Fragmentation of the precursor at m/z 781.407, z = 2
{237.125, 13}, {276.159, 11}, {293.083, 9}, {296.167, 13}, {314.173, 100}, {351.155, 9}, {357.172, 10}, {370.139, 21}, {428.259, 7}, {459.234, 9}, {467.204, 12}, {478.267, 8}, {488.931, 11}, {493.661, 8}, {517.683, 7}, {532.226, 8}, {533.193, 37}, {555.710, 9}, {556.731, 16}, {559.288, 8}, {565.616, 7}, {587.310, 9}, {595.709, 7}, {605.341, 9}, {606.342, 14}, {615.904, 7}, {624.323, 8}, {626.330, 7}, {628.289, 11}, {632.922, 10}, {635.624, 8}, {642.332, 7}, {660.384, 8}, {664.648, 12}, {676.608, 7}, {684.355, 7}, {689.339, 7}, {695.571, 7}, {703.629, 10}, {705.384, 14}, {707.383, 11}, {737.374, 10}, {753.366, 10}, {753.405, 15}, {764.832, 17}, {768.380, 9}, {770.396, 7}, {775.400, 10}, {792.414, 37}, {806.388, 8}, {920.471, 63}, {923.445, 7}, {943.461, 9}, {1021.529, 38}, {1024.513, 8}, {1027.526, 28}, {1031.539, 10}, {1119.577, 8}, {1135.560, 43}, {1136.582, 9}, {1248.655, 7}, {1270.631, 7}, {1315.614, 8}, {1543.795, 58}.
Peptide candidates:
#1 AIELNTQSTNITTR (near certain, 99%)
PTMs: none; Chemical formula: C64H112N20O25; Calculated monoisotopic mass: 1560.8107 Da; Explained intensity: 29%; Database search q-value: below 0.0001; Measured neutral mass: 1560.799 Da; Residues whose order the peaks leave open: A1-I2, T9-R14
Ion assignments: 705.384 is y6; 792.414 is y7; 920.471 is y8; 1021.529 is y9; 1135.560 is y10; 1248.655 is y11; 689.339 is y12²⁺; 642.332 is b6; 770.396 is b7; 587.310 is y5-NH3; 737.374 is y13-NH3²⁺; 624.323 is b6-H2O; 753.366 is b7-NH3; 357.172 is internal ELN

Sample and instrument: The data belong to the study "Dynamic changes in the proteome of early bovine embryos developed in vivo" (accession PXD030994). The sample was sourced from Bos taurus. Embryo pools lysed, reduced, alkylated and Trypsin/LysC digested with PreOmics iST kit; one embryo-equivalent (~300 ng) on Aurora C18 nanoLC column, 120 min gradient, timsTOF Pro DDA-PASEF; spectral counting quantification. The sample: strain: Holstein (donor dams); material: pooled embryos; setting: developed in vivo; time: blastocyst. Cleavage enzyme: trypsin. Data were collected on timsTOF Pro.